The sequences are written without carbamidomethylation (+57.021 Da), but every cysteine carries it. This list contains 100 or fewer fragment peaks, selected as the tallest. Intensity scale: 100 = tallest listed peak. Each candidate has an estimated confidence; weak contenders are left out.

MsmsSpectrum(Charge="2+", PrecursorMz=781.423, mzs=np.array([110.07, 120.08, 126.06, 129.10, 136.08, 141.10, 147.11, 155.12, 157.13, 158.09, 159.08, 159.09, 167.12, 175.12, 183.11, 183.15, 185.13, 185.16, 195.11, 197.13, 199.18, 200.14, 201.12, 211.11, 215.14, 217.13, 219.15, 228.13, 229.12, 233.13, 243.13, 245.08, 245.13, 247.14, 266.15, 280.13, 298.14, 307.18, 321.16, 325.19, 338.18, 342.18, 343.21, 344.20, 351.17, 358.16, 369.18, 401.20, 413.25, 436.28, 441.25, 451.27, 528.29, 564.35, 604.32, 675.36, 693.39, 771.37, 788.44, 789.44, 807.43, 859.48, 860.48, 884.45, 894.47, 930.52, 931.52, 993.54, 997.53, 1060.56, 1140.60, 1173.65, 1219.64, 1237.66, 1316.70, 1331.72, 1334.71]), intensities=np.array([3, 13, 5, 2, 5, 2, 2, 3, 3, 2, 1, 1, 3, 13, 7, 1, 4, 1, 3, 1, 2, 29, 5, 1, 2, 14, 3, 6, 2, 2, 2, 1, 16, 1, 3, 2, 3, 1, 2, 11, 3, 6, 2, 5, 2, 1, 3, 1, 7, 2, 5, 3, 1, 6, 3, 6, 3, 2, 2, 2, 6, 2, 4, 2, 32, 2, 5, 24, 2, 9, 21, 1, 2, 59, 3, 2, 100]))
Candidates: {"NLPPFVSNELLYR": "high, 99%"}
Formula: C73H112N18O20; Theoretical neutral mass: 1560.8300 Da; Residues the ladder does not order: N1-L2
Marked peaks: y1 = 175.12; y2 = 338.18; y3 = 451.27; y4 = 564.35; y5 = 693.39; y6 = 807.43; y7 = 894.47; y8 = 993.54; y9 = 1140.60; y10 = 1237.66; y11 = 1334.71; b2 = 228.13; b3 = 325.19; y1-NH3 = 158.09; y2-NH3 = 321.16; y10-H2O = 1219.64; y11-H2O = 1316.70; b2-NH3 = 211.11; b3-H2O = 307.18; a2 = 200.14; internal PP-CO = 167.12; internal PP = 195.11; internal EL-CO = 215.14; internal PF-CO = 217.13; internal FV-CO = 219.15; internal EL = 243.13; internal PF = 245.13; internal FV = 247.14; internal PPF = 342.18; internal PFV = 344.20; internal PPFV = 441.25; F immonium = 120.08; Y immonium = 136.08

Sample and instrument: Species in the dataset: Spodoptera frugiperda and Trichoplusia ni. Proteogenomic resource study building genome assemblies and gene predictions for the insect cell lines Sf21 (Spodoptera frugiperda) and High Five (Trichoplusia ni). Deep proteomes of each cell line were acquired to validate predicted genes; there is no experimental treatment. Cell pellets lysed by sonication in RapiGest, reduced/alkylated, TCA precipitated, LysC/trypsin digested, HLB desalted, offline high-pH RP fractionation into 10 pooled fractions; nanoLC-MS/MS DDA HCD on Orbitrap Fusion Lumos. Recorded for this sample: strain: Sf21; material: cells; extract: tryptic peptides, high pH reversed-phase prefractionated; method: MaxQuant Andromeda peak list, HCD FTMS. Proteins were cut into peptides with trypsin. Peaks come from MaxQuant's processed lists, in which most multiply charged fragments are given as 1+.